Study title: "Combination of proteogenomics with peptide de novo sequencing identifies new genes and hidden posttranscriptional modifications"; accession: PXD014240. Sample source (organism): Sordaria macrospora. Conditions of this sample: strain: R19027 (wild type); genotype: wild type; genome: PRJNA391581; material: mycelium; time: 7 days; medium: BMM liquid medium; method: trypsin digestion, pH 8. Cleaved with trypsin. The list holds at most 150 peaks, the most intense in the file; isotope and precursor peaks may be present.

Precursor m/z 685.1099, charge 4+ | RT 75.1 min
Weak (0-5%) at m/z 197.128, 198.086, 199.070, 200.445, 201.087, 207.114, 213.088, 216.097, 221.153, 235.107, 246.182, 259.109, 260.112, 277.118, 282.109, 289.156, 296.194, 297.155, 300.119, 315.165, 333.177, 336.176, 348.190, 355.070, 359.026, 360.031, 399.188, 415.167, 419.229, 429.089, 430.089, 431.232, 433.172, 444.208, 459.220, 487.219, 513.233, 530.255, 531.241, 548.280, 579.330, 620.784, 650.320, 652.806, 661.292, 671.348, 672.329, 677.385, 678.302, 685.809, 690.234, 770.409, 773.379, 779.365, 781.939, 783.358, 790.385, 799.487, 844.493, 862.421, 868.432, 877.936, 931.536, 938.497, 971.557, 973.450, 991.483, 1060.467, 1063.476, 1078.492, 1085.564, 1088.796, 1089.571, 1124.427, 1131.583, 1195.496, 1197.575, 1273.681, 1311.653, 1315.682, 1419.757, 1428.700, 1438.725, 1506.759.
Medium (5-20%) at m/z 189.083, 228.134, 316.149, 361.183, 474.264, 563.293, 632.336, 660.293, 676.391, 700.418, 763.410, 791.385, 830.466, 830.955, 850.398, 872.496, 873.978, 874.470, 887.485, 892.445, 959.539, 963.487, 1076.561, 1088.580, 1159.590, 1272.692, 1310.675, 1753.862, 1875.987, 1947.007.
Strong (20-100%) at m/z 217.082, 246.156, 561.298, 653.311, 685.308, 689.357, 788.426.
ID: SEVQSFLAESPPRPDLPVVGASIDAR
Confidence: firm
Precursor error: +0.8 ppm
Matched intensity: 55%
Species: Sordaria macrospora
Fragment matches: internal PV 197.128, internal QS-H2O 198.086, b2-H2O 199.070, internal AE 201.087, internal SF-CO 207.114, internal PD 213.088, internal QS 216.097, b2 217.082, internal VQ 228.134, internal SF 235.107, y2 246.156, internal PVV 296.194, internal VQS-H2O 297.155, internal VQS 315.165, b3 316.149, y7-H2O²⁺ 336.176, internal SFL 348.190, y3 361.183, internal SFLA 419.229, b4 444.208, y4 474.264, b5-H2O 513.233, b5 531.241, y5 561.298, internal PPRPD 563.293, y6 632.336, b6-H2O 660.293, b6-H2O iso1 661.292, y7-H2O 671.348, y7-NH3 672.329, b6 678.302, y7 689.357, y8-H2O 770.409, b7-H2O 773.379, y15²⁺ 781.939, y8 788.426, b7 791.385, y16²⁺ 830.466, b8 862.421, b16-H2O²⁺ 868.432, y17²⁺ 873.978, y9 887.485, y18²⁺ 938.497, b9-H2O 973.450, b9 991.483, b10 1078.492, b13 1428.700, b16 1753.862, y18 1875.987, y19 1947.007